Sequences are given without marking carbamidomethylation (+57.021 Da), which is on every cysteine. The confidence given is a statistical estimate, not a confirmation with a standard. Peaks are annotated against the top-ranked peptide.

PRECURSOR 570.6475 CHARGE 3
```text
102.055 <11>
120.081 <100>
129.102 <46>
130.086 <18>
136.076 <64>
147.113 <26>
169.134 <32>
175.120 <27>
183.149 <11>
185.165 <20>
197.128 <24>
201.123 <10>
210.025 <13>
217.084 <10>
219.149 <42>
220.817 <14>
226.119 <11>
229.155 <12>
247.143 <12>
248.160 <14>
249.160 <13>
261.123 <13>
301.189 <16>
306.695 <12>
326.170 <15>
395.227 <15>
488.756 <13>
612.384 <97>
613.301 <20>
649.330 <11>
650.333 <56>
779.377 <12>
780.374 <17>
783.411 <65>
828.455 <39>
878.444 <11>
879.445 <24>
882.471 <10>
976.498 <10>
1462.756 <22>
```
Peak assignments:
- y1 +R, 175.120
- y5, 612.384
- y5(2+), 306.695
- y7 +SE, 828.455
- b5, 613.301
- b7 +LG, 783.411
- b8 +V, 882.471
- imm E, 102.055
Assignment: NRVNELGVSEPLVQR
Certainty: highly likely
Runners-up: none close
Modified residues: none | Calculated monoisotopic mass: 1708.9220 Da | Precursor mass error: -0.8 ppm | Intensity explained: 28% | Bonds covered: 5 of 14 | Stretches of unproven order: N1-E5, L6-G7, S9-E10, P11-Q14

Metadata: The proteins were cleaved with trypsin. Instrument used: Orbitrap Fusion. Where isotope peaks gave a fragment's charge, it was converted to its singly charged m/z.